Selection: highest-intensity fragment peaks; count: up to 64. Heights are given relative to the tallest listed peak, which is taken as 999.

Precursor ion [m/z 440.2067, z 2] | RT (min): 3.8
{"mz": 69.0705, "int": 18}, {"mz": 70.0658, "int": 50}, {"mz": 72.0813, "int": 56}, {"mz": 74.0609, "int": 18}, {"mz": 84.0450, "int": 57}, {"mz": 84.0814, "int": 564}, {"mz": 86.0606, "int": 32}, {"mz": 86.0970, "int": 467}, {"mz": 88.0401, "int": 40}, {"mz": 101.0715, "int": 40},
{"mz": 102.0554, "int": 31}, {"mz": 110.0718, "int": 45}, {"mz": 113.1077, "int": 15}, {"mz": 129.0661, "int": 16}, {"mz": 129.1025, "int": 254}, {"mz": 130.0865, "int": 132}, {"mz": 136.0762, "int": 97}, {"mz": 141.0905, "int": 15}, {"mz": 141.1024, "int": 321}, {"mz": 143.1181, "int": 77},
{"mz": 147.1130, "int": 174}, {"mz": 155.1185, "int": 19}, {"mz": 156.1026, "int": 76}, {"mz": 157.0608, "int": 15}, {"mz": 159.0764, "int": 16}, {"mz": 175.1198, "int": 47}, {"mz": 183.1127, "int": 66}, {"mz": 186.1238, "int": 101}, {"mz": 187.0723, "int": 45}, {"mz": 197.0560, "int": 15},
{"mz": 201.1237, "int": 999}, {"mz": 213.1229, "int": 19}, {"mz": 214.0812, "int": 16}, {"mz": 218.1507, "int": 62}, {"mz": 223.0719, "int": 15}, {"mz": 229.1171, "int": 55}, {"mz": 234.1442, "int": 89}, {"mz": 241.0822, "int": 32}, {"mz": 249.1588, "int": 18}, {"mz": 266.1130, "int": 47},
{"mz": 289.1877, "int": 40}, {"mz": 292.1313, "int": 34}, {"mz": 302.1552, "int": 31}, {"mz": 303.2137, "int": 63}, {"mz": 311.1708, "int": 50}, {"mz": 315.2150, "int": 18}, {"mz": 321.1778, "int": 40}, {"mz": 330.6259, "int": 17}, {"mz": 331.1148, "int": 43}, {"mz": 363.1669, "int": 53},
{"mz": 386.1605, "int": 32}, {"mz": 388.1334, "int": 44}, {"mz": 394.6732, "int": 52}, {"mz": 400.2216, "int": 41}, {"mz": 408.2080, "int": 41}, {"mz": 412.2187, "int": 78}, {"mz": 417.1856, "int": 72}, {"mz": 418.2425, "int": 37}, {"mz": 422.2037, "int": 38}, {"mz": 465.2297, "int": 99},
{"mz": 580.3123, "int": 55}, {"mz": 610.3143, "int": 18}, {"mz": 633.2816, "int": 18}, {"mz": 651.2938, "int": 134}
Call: DIGEGSSSK
Confidence: 99%
Other possibilities: none
Mods: none
Elemental formula: C34H58N10O17
Mass error: +0.8 ppm
Explained intensity: 60%
Bonds covered: 6 of 8
Neutral mass: 878.399 Da
Explained peaks: y1 +K at 147.11 | y2 +S at 234.14 | y3 +S at 321.18 | y4 +S at 408.21 | y5 +G at 465.23 | y7 +GE at 651.29 | b2 +DI at 229.12 | y1-H2O at 129.10 | y1-NH3 at 130.09 | y7-H2O at 633.28 | a1 at 88.04 | a2 at 201.12 | internal-GE-CO at 159.08 | internal-GE at 187.07 | E-H2O immonium at 84.05 | K-NH3 immonium at 84.08 | L/I immonium at 86.10 | E immonium at 102.06

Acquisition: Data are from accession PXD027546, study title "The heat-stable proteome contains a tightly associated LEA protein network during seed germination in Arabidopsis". Organism: Arabidopsis thaliana. Sample conditions: strain: Col-0; genotype: wild type; extract: heat-stable protein fraction. Proteolytic enzyme: trypsin. Acquisition details: instrument Q Exactive HF, fragmentation HCD.